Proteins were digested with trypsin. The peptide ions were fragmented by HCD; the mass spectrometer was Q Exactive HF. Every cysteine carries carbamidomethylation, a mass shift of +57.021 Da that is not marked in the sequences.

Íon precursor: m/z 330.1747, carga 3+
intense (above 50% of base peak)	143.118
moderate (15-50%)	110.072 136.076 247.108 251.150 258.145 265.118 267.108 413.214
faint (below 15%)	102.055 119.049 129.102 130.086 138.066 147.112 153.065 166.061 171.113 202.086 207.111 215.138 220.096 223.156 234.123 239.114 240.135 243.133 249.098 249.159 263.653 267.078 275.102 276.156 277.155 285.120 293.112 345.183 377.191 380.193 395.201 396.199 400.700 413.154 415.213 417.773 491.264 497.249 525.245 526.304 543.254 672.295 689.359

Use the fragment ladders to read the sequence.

Precursor m/z = 330.1747, charge = 3+, neutral mass = 987.502 Da.

Start at 19.018 (water plus a proton) and follow the y series from the C-terminus:
y1 147.112: +128.094 = K
y2 276.156: +129.044 = E
y3 413.214: +137.058 = H
y4 526.304: +113.090 = L/I
y5 689.359: +163.055 = Y
From the final y ion to the full peptide (MH+): 299.15 = a gap that could be L/I + W

Reading, N- to C-terminus: [gap 299.15]YLHEK (unresolved stretches are given as masses). Leu and Ile weigh the same, so both are written L.

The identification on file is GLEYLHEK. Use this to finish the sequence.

- GLE: calculated 299.148, observed 299.15
Calculated mass 987.503 Da; observed 987.502 Da.

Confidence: 99%
Marked peaks: 147.112 y1; 276.156 y2; 413.214 y3; 207.111 y3^2; 526.304 y4; 263.653 y4^2; 689.359 y5; 345.183 y5^2; 171.113 b2; 129.102 y1-H2O; 130.086 y1-NH3; 258.145 y2-H2O; 395.201 y3-H2O; 400.700 y6-H2O^2; 143.118 a2; 215.138 internal LE-CO; 223.156 internal LH-CO; 239.114 internal HE-CO; 243.133 internal LE; 249.098 internal HE-H2O; 249.159 internal YL-CO; 251.150 internal LH; 265.118 internal EY-CO; 267.108 internal HE; 275.102 internal EY-H2O; 277.155 internal YL; 293.112 internal EY; 380.193 internal LHE; 543.254 internal EYLH; 102.055 imm. E; 110.072 imm. H; 136.076 imm. Y